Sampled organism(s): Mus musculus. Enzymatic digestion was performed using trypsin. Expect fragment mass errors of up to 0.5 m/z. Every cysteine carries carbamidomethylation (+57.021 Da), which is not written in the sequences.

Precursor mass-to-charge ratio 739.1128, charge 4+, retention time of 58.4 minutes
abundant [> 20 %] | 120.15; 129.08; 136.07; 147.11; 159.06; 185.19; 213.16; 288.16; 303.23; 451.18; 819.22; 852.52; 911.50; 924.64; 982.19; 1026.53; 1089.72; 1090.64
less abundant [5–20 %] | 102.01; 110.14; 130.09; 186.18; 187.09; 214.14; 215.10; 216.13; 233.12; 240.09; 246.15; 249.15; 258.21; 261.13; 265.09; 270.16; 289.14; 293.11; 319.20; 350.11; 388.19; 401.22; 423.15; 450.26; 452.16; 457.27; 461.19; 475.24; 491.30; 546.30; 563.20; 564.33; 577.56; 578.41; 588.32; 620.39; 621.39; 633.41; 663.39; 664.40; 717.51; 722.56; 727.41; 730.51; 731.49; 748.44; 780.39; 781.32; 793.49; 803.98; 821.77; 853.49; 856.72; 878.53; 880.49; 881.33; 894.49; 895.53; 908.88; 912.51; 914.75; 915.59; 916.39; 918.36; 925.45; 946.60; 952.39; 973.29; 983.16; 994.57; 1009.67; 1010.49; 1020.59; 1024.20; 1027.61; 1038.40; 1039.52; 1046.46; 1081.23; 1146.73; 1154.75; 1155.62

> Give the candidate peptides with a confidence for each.
* VLTGEYISKDGSPYCEKDYQGLFGVK: firm, 99%

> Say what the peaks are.
120.15: imm. F; 129.08: y1-18; 136.07: imm. Y; 147.11: y1; 185.19: a2; 213.16: b2; 246.15: y2; 303.23: y3; 450.26: y4; 546.30: y5-17; 620.39: y6; 621.39: y6 isotope; 663.39: b6; 722.56: y12(2+); 748.44: y7; 803.98: y13(2+); 852.52: y14(2+); 894.49: y8-17; 911.50: y8; 912.51: y8 isotope; 924.64: y16(2+); 982.19: y17(2+); 1026.53: y9; 1027.61: y9 isotope; 1046.46: y18(2+); 1089.72: y19(2+); 1154.75: y10; 1155.62: y10 isotope